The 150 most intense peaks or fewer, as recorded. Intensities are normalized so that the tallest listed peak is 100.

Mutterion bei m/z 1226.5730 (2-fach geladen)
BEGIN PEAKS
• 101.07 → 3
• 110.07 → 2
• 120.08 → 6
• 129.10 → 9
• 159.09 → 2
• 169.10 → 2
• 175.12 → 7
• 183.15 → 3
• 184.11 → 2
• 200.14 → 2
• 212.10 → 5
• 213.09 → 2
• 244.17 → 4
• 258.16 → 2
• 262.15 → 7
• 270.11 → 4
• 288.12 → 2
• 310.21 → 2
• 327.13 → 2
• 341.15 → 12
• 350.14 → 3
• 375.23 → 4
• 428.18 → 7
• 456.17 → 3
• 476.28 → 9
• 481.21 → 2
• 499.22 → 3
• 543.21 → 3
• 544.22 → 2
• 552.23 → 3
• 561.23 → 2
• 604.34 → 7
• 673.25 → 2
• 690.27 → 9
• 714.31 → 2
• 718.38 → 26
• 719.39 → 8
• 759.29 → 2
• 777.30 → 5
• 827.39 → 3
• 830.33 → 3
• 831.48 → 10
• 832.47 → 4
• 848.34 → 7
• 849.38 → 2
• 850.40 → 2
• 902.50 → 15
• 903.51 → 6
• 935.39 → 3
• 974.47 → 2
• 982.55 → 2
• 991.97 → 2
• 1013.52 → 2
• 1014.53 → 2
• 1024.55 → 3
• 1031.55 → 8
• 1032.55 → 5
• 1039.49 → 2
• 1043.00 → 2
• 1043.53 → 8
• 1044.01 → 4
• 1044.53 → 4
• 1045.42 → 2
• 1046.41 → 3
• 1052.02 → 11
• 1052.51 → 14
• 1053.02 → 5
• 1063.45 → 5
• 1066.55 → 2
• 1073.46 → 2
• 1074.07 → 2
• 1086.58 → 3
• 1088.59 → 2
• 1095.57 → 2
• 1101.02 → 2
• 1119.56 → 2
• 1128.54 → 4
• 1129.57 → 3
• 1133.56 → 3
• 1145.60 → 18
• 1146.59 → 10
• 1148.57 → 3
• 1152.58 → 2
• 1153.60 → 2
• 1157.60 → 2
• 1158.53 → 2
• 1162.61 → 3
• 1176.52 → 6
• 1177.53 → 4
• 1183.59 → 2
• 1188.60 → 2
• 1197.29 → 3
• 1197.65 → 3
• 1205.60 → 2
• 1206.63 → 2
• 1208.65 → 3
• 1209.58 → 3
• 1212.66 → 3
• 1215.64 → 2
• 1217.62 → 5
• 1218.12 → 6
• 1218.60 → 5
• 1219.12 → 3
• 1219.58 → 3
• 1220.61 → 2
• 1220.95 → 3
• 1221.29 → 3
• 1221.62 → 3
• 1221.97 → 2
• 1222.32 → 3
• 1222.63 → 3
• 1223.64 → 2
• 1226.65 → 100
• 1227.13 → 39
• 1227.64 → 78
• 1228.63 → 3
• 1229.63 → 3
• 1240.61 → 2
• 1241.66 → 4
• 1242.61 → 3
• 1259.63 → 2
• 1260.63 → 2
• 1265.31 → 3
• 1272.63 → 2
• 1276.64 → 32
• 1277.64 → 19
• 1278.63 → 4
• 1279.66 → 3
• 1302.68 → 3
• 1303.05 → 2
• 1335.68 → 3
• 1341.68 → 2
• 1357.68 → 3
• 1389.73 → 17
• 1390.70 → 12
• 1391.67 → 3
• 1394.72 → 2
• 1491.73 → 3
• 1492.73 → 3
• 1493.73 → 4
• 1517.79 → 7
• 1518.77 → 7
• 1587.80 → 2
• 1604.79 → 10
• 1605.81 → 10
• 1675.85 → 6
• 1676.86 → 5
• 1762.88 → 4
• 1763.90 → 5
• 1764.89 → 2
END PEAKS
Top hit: FSDPNESASQIMNEAINQTLSR
Certainty: confident
Formula: C101H162N30O39S; Monoisotopic mass: 2451.1336 Da; Mass error: -0.9 ppm; Cleavages seen: 18 of 21; Residues the ladder does not order: F1-D3, P4-N5
Fragment assignments:
* 101.07 = imm. Q
* 120.08 = imm. F
* 175.12 = y1
* 184.11 = PN-CO internal
* 212.10 = PN internal
* 213.09 = DP internal
* 262.15 = y2
* 270.11 = ESA-H2O internal
* 288.12 = ESA internal
* 327.13 = DPN internal
* 341.15 = PNE internal
* 350.14 = b3
* 375.23 = y3
* 428.18 = PNES internal
* 456.17 = DPNE internal
* 476.28 = y4
* 499.22 = PNESA internal
* 543.21 = b5-H2O
* 561.23 = b5
* 604.34 = y5
* 673.25 = b6-NH3
* 690.27 = b6
* 718.38 = y6
* 719.39 = y6 iso1
* 759.29 = b7-H2O
* 777.30 = b7
* 830.33 = b8-H2O
* 831.48 = y7
* 848.34 = b8
* 902.50 = y8
* 903.51 = y8 iso1
* 935.39 = b9
* 1031.55 = y9
* 1032.55 = y9 iso1
* 1043.00 = y19-H2O++
* 1045.42 = b10-H2O
* 1046.41 = b10-NH3
* 1052.02 = y19++
* 1063.45 = b10
* 1101.02 = y20-NH3++
* 1145.60 = y10
* 1146.59 = y10 iso1
* 1158.53 = b11-H2O
* 1176.52 = b11
* 1177.53 = b11 iso1
* 1259.63 = y11-NH3
* 1260.63 = y11-NH3 iso1
* 1276.64 = y11
* 1277.64 = y11 iso1
* 1278.63 = y11 iso2
* 1389.73 = y12
* 1517.79 = y13
* 1587.80 = y14-NH3
* 1604.79 = y14
* 1605.81 = y14 iso1
* 1675.85 = y15
* 1676.86 = y15 iso1
* 1762.88 = y16

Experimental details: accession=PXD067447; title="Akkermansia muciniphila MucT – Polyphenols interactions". Organism(s): Akkermansia muciniphila ATCC BAA-835. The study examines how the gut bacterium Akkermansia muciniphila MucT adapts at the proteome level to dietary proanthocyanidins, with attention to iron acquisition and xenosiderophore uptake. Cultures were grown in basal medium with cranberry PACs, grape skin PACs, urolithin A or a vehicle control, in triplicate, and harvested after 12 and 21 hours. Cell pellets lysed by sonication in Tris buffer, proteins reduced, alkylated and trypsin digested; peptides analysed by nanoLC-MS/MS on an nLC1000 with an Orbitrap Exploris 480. Sample details: strain: MucT (ATCC BAA-835); material: cells; medium: basal medium; treatment: vehicle control; time: 21 h. The peptides result from digestion with trypsin. The fragmentation method was HCD, and the measurements were made on Orbitrap Exploris 480.